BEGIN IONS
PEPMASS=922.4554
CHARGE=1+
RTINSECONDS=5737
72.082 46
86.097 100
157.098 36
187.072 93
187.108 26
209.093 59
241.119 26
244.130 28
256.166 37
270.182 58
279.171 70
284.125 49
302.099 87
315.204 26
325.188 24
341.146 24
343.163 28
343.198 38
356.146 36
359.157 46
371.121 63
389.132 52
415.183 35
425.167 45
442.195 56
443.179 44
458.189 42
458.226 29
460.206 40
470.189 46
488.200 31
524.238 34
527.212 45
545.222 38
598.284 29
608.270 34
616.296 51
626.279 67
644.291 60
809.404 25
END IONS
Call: GEDSVGVIF
Posterior probability: 99%
Chemical formula: C41H63N9O15
Calculated monoisotopic mass: 921.4444 Da
Intensity explained: 64%
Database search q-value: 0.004
Source protein: Phosphatidylinositol 4,5-bisphosphate 3-kinase catalytic subunit beta isoform (PIK3CB, P42338)
Position in protein: 796-804
Protein's organism: Homo sapiens
Observed mass: 921.448 Da
Stretches of unproven order: G1-E2, I8-F9
Matched peaks: 279.171: y2, 187.072: b2, 302.099: b3, 389.132: b4, 488.200: b5, 545.222: b6, 644.291: b7, 371.121: b4-18, 470.189: b5-18, 527.212: b6-18, 626.279: b7-18, 460.206: a5, 616.296: a7, 157.098: int. VG, 187.108: int. SV, 244.130: int. SVG, 256.166: int. VGV, 270.182: int. GVI, 343.198: int. SVGV, 359.157: int. DSVG, 72.082: Imm-V, 86.097: Imm-L/I

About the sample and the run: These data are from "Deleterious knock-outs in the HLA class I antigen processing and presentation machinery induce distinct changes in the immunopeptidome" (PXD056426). Sample: Homo sapiens. Experimental condition: strain: HAP1; material: cultured cells; extract: HLA class I immunopeptides (W6/32 immunoprecipitation). Digestion enzyme: none used. Recorded with HCD fragmentation (instrument: Q Exactive HF).